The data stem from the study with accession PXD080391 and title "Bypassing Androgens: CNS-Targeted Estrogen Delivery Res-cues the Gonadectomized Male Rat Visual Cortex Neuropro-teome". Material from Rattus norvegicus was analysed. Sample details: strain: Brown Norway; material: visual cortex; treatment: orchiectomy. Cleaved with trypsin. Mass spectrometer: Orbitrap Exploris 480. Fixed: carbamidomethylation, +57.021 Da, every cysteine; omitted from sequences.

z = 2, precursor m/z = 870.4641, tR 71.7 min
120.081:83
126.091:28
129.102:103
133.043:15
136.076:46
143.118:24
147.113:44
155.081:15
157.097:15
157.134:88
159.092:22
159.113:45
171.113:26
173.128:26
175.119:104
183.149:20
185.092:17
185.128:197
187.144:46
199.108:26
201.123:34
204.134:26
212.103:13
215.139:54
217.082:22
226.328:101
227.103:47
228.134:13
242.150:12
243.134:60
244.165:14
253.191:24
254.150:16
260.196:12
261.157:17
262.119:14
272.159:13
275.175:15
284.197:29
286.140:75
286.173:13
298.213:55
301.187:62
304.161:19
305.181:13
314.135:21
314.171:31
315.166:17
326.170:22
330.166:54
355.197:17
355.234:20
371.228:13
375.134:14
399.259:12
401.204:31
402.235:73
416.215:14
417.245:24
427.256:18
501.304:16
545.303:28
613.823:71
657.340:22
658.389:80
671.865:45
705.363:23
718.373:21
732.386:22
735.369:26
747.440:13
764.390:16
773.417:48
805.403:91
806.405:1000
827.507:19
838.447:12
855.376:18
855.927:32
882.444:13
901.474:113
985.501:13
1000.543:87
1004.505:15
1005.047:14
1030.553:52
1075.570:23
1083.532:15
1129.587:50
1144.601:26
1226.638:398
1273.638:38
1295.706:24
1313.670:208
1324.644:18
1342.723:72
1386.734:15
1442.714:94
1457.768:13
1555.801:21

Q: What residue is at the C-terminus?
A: Arginine, symbol R.

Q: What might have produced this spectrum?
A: LALESPEVQDLQLER (99%)

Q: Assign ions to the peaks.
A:
mz,ion
157.134,a2
175.119,y1
185.128,b2
298.213,b3
304.161,y2
314.135,internal-ESP
314.171,internal-ALE
326.170,internal-PEV
330.166,internal-LES
399.259,a4
401.204,internal-ALES
417.245,y3
427.256,b4
545.303,y4
613.823,y10++
657.340,y11++
658.389,y5
773.417,y6
805.403,y14-NH3++
901.474,y7
1000.543,y8
1129.587,y9
1226.638,y10
1313.670,y11
1442.714,y12
1555.801,y13
Further peaks fit a co-eluting peptide: AIVAIENPADVSVISSR (2+), giving b3 284.197, b4 355.234, y7 747.440, y10 1030.553, y11 1144.601, y12 1273.638, y14 1457.768